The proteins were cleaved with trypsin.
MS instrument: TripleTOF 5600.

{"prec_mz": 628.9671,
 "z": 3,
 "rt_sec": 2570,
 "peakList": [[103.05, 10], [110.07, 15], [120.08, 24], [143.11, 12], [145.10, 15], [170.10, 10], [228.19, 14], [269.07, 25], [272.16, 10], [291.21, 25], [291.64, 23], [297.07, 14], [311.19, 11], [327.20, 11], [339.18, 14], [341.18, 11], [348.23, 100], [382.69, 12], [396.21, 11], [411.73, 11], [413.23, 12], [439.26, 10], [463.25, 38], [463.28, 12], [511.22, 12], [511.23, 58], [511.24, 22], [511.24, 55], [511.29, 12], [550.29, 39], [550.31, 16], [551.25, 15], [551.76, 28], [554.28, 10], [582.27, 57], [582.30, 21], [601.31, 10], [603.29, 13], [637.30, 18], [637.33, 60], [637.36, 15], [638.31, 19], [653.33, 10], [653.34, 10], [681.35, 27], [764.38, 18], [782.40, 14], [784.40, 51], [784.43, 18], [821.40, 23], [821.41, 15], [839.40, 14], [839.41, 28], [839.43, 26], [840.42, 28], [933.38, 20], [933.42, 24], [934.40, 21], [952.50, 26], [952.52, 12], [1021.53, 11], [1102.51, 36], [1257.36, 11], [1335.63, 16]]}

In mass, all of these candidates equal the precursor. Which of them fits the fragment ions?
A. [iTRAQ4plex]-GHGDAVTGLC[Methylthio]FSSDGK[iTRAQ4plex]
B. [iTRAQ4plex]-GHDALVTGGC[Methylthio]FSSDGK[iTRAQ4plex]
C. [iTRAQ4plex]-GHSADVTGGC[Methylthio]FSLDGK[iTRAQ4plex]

Option A. Matched b and y ions: 18 for A, 10 for B and 5 for C.

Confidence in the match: near certain, 99%
Peaks accounted for: 170.10 is b2++ | 291.21 is y1 | 291.64 is b5++ | 311.19 is a2 | 339.18 is b2 | 341.18 is b6++ | 348.23 is y2 | 382.69 is b7-H2O++ | 396.21 is b3 | 511.24 is b4 | 550.29 is y4 | 551.25 is b10++ | 554.28 is a5 | 582.27 is b5 | 637.33 is y5 | 681.35 is b6 | 764.38 is b7-H2O | 782.40 is b7 | 784.40 is y6 | 821.40 is b8-H2O | 839.41 is b8 | 933.38 is y7 | 952.50 is b9